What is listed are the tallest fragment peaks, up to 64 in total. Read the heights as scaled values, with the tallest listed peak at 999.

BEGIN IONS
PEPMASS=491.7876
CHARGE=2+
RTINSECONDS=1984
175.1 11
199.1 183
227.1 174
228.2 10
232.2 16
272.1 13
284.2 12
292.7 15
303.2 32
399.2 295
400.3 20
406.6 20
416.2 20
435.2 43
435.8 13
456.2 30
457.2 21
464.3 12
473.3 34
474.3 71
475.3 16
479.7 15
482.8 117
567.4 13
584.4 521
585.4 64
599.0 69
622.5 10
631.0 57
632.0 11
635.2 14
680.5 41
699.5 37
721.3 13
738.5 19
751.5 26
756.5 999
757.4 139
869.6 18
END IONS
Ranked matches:
1) LIGDPALAGR - 0.99
PTMs: none
Elemental formula: C43H75N13O13
Theoretical neutral mass: 981.5607 Da
Mass error: -0.1 ppm
Cleavages seen: 5 of 9
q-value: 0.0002
Neutral mass: 981.561 Da
Residues the ladder does not order: P5-L7, G9-R10
Fragment matches:
  199.1 a2
  227.1 b2
  232.2 y2
  303.2 y3
  399.2 b4
  400.3 b4 M+1
  482.8 precursor-H2O++
  584.4 y6
  585.4 y6 M+1
  680.5 b7
  699.5 y7
  751.5 b8
  756.5 y8
  757.4 y8 M+1

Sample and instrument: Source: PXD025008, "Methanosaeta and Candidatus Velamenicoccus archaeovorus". Metaproteomics of a methanogenic limonene-degrading enrichment culture containing Methanosaeta and the Omnitrophica (OP3) epibiont Candidatus Velamenicoccus archaeovorus, to study its predatory metabolism. Two replicate cultures were split by differential centrifugation into three cell fractions (10kS cells, 100S aggregates, 100S cells), each separated by SDS-PAGE into 10 gel slices. Recorded for this sample: run type: fraction series; organism: Methanosaeta and Candidatus Velamenicoccus archaeovorus (enrichment culture); material: cells; medium: methanogenic medium with limonene as carbon source; extract: 10 000 S pellet (10kS cells); fraction: gel slice 02. Proteolytic enzyme: trypsin. Mass spectrometer: LTQ Orbitrap Velos. Fragmentation method: CID. Fragment tolerance: 0.5 m/z.